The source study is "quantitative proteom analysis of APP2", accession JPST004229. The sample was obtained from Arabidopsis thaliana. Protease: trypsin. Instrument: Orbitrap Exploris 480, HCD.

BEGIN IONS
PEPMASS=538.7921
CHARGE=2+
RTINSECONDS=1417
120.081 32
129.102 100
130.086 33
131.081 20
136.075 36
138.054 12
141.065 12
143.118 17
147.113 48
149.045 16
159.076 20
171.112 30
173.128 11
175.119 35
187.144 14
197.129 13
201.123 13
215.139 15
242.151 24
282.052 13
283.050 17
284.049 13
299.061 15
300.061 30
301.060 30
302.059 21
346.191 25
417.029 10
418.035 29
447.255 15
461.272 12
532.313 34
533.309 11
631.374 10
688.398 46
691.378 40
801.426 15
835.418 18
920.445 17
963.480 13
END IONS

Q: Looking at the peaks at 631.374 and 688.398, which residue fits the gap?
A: The spacing of 57.024 matches glycine (G), whose residue mass is 57.021.

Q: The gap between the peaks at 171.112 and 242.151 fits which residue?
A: Gap: 71.039 | Match: alanine (A) | Residue mass: 71.037

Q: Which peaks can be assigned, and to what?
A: 147.11 = y1 +K, 461.27 = y5, 532.31 = y6 +A, 631.37 = y7 +V, 688.40 = y8 +G, 835.42 = y9 +M[+15.9949], 963.48 = y11 +GA, 171.11 = b2 +LG, 242.15 = b3 +A, 129.10 = y1-18, 130.09 = y1-17, 143.12 = a2

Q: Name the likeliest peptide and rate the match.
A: LGAM[+15.9949]GVAGGSIK
Estimated confidence: 0.99